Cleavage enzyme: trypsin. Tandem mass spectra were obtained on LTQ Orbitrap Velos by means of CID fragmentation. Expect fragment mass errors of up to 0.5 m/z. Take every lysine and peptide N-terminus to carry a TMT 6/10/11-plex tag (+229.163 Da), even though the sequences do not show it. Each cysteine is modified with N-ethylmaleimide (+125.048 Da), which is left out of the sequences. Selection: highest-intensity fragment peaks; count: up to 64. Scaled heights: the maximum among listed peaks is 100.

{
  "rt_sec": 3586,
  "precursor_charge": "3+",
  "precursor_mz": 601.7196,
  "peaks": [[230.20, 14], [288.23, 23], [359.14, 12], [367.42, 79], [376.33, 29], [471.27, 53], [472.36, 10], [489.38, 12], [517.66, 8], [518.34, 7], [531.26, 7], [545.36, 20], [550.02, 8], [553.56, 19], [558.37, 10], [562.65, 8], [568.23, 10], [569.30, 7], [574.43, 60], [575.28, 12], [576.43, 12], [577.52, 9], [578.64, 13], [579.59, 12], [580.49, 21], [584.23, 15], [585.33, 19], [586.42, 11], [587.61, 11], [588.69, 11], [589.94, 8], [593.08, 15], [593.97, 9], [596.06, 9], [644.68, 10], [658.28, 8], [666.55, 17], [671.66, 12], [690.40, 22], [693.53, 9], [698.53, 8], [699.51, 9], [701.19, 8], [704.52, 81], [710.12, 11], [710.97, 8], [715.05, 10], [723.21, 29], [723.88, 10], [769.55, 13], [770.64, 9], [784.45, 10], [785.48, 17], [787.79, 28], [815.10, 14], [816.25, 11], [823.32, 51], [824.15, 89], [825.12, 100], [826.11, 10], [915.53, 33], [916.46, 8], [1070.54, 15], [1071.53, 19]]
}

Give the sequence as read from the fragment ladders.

Converting the precursor at m/z 601.7196 (3+) to neutral mass gives 1802.137 Da.

b series, read from the N-terminus, starting from a proton (1.007):
b1 359.14: +358.13 = E with the terminal +229.16
b3 585.33: +226.19 = a gap that may be E + P, or L/I + L/I (this step gives no order)
b4 698.53: +113.20 = L/I
b5 769.55: +71.02 = A
b7 1070.54: +300.99 = a gap that may be D + W (this step gives no order)
From: last b ion; to: whole peptide (MH+ - H2O); difference: 714.59 = a mass that would fit K(+229.16) + K(+229.16)

From these steps alone: E[226.19]LA[300.99][714.59]. I and L are not distinguished.

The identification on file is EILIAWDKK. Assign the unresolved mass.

IL weighs 226.168, for the gap of 226.19.
WD weighs 301.106, for the gap of 300.99.
K[TMT6plex]K[TMT6plex] weighs 714.516, for the gap of 714.59.
The whole peptide comes to 1802.127 Da, against 1802.137 measured.

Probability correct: 99%
Matched peaks:
  359.14 b1+
  367.42 y2++
  376.33 y1+
  517.66 y4++
  553.56 y5++
  585.33 b3+
  596.06 p-H2O+++
  666.55 y7++
  698.53 b4+
  723.21 y8++
  769.55 b5+
  1070.54 b7+